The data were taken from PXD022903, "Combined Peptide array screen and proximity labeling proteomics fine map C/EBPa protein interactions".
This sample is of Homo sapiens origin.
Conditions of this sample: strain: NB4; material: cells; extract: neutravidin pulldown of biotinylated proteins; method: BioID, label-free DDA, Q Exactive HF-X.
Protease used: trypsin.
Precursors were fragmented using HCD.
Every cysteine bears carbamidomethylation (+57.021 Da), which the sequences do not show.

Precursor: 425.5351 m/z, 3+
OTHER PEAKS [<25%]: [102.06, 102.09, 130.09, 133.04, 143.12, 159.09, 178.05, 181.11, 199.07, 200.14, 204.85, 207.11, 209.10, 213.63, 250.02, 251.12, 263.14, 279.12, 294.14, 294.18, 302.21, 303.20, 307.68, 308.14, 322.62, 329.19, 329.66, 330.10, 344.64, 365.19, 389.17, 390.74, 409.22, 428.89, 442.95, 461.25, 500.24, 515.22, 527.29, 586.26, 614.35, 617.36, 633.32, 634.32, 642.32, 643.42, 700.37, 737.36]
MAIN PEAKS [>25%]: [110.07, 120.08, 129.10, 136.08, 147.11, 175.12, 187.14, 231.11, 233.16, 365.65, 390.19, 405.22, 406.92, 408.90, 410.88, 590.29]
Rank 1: QFGYHDTPGPR
Probability correct: 99%
Not ruled out: none close
Mods: none
Formula: C57H79N17O17
Mass error: -0.4 ppm
Explained intensity: 27%
Bond coverage: 7 of 10
Source protein: Zinc finger and SCAN domain-containing protein 21 (ZSCAN21, Q9Y5A6)
Protein positions: 50-60
Taxon: Homo sapiens
Neutral mass: 1273.583 Da
Stretches of unproven order: Q1-F2, G3-Y4, G9-P10
Assigned peaks:
175.12 y1+
329.19 y3+
213.63 y4++
527.29 y5+
642.32 y6+
390.19 y7++
500.24 y9++
409.22 y4-NH3+
308.14 b5-H2O++
365.65 b6-H2O++
110.07 H immonium
120.08 F immonium
136.08 Y immonium